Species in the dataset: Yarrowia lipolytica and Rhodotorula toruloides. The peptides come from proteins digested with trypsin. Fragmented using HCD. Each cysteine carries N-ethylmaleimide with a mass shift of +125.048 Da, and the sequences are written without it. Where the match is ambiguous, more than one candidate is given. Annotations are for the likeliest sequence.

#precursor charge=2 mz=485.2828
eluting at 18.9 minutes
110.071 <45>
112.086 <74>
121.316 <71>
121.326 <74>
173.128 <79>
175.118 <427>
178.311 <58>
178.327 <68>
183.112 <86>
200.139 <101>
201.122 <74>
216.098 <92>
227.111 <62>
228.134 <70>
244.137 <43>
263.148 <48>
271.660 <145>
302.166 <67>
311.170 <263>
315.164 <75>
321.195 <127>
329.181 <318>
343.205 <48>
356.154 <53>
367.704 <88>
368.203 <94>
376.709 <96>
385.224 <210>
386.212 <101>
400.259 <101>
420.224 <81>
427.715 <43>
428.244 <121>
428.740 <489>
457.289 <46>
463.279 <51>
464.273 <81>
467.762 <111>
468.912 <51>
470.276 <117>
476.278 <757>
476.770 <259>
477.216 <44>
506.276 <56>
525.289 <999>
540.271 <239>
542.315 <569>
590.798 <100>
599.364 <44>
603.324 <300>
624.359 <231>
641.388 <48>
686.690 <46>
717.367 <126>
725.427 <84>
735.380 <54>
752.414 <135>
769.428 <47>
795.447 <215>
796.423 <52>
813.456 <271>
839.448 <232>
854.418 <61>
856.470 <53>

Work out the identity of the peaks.
immonium R-NH3	112.086
a2	173.128
y1	175.118
b2-H2O	183.112
internal-QV-CO	200.139
b2	201.122
internal-SQ	216.098
internal-QV	228.134
y4-NH3++	263.148
y4++	271.660
b3-H2O	311.170
internal-SQV	315.164
y5++	321.195
b3	329.181
internal-PNR	368.203
y6-NH3++	376.709
y6++	385.224
y7-NH3++	420.224
b4	428.244
y7++	428.740
precursor-H2O++	476.278
precursor-NH3++	476.770
y4-NH3	525.289
y4	542.315
y5-NH3	624.359
y5	641.388
y6-NH3	752.414
y6	769.428
b7	795.447
y7-NH3	839.448
y7	856.470

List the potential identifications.
LSQVPNRR
ID confidence: 0.98

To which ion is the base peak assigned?
You are looking at y4-NH3 at m/z 525.289, which corresponds to the last 4 residues (PNRR), charge 1+ after loss of ammonia.

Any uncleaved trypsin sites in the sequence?
1; cleavage was missed after R7.

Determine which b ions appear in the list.
b2, b3, b4 and b7.